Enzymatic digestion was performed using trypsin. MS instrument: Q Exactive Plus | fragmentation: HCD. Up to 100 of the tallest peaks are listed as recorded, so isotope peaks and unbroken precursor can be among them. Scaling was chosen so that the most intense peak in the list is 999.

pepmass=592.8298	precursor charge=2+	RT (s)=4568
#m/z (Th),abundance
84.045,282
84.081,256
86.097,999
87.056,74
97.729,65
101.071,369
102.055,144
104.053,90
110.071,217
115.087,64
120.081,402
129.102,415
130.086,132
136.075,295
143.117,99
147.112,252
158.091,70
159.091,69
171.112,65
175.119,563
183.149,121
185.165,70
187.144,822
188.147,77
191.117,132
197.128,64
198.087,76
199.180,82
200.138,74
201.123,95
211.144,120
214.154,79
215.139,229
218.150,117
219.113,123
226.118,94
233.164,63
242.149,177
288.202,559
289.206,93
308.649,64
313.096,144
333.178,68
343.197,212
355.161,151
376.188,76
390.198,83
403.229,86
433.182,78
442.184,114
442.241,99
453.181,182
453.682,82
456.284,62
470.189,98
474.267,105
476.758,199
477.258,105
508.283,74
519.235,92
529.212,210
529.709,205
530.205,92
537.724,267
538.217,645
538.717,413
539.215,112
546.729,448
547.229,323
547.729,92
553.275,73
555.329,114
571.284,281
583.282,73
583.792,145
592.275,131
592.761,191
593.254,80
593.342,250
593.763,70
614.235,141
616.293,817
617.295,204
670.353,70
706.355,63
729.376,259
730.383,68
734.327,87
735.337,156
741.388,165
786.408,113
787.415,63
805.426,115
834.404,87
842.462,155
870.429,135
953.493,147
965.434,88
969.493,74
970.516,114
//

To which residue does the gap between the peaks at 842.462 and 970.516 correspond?
Spacing 128.054 -> glutamine (Q), residue mass 128.059.

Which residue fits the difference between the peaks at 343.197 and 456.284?
A difference of 113.087 is observed; it matches leucine or isoleucine (L/I), residue mass 113.084.

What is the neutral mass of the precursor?
1183.645 Da, found by subtracting 1.00728 from the m/z and multiplying the difference by 2.

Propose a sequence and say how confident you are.
TIQLLPEQDK
How sure: near certain

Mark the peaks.
immonium L/I = 86.097 | a2 = 187.144 | y5 = 616.293 | y1-18 = 129.102 | immonium Q = 101.071 | immonium E-18 = 84.045 | y6 = 729.376 | immonium K-17 = 84.081 | y1 = 147.112 | b2 = 215.139 | b3 = 343.197 | y5 13C = 617.295 | y8-18^2 = 476.758 | y7 = 842.462 | int PEQ = 355.161 | y8-17 = 953.493 | immonium E = 102.055 | y1-17 = 130.086 | y8 = 970.516 | y8-18^2 13C = 477.258 | int PEQD = 470.189 | y4 = 519.235 | y3 = 390.198 | a2 13C = 188.147 | y6 13C = 730.383 | y5^2 = 308.649 | b2-18 = 197.128 | b4 = 456.284